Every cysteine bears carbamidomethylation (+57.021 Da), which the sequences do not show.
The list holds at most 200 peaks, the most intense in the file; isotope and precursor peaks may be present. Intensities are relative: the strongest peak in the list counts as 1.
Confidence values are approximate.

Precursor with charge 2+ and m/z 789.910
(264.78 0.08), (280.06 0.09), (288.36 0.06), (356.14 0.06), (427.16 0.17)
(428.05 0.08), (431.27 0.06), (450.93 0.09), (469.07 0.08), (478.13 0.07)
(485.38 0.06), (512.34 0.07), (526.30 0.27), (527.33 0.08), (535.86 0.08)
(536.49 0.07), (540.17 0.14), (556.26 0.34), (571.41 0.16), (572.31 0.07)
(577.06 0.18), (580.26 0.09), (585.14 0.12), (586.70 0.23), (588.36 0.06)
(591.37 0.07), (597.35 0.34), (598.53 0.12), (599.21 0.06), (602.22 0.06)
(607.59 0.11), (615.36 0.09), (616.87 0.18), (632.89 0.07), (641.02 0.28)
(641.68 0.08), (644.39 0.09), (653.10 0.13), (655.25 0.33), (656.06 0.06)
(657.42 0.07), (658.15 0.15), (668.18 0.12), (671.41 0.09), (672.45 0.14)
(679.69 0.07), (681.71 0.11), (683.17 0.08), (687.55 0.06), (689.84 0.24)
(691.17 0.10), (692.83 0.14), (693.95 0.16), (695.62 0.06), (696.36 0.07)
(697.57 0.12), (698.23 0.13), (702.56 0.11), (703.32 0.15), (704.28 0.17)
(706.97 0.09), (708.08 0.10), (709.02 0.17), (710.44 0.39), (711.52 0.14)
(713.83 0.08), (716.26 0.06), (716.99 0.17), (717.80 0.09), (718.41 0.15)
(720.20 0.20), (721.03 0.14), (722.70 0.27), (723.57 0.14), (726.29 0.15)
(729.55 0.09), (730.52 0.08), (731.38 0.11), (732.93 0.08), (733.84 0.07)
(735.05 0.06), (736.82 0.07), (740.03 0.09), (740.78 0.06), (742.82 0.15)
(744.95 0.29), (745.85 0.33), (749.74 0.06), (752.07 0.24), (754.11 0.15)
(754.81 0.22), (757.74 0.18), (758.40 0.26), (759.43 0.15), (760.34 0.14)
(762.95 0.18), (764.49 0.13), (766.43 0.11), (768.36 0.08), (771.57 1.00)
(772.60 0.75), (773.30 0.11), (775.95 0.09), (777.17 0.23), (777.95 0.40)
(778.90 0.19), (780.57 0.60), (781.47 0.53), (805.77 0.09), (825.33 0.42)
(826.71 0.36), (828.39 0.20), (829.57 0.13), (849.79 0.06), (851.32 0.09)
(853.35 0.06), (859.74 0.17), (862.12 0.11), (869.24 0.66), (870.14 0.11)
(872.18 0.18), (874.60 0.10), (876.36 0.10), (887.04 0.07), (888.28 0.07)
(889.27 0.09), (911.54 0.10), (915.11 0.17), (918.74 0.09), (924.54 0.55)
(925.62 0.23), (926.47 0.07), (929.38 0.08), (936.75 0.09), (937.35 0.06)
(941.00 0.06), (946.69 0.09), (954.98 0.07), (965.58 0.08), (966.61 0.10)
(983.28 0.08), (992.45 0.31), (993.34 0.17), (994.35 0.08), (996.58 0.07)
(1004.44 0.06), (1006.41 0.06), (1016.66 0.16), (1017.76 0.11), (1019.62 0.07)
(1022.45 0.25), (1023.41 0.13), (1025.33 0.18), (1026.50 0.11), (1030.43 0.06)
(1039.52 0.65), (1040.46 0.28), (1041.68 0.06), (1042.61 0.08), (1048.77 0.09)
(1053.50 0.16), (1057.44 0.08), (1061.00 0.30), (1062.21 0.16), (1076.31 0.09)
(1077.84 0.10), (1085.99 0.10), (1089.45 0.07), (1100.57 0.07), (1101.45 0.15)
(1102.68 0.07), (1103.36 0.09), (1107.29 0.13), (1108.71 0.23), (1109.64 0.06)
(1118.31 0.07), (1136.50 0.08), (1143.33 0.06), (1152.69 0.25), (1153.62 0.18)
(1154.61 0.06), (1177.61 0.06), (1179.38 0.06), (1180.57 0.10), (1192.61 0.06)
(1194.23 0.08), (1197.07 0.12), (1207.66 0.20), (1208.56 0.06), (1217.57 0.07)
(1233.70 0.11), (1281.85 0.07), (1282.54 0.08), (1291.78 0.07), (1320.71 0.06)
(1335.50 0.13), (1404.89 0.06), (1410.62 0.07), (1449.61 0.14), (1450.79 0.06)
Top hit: APEELDVDIATHIR
Est. probability: 0.99
Modified residues: none
Chemical formula: C68H111N19O24
Calculated mass: 1577.8049 Da
Matched intensity: 22%
Bond coverage: 8 of 13
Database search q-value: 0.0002
Protein match: Uncharacterized protein (KP509_01G055000, A0A8T2VD55)
Residues: 194-207
Species: Ceratopteris richardii
Measured neutral mass: 1577.805 Da
Order not shown by the fragments: A1-P2, T11-R14
Annotated peaks: b3-H2O at 280.06, b4 at 427.16, a5 at 512.34, y4 at 526.30, y4 isotope at 527.33, b5 at 540.17, y5 at 597.35, y5 isotope at 598.53, b6 at 655.25, b6 isotope at 656.06, y6 at 710.44, y6 isotope at 711.52, precursor-H2O++ at 780.57, y7 at 825.33, b8 at 869.24, b8 isotope at 870.14, y8 at 924.54, y8 isotope at 925.62, y9 at 1039.52, y9 isotope at 1040.46, b10 at 1053.50, b11-H2O at 1136.50, y10 at 1152.69, y10 isotope at 1153.62, y12 at 1410.62

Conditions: Sample source (organism): Ceratopteris richardii. Sample details: run type: fraction series; material: frond extract; extract: native extract, size exclusion chromatography. The protease used was trypsin. The spectra were recorded on Orbitrap Fusion. MS2 resolution: low (0.5 m/z tolerance).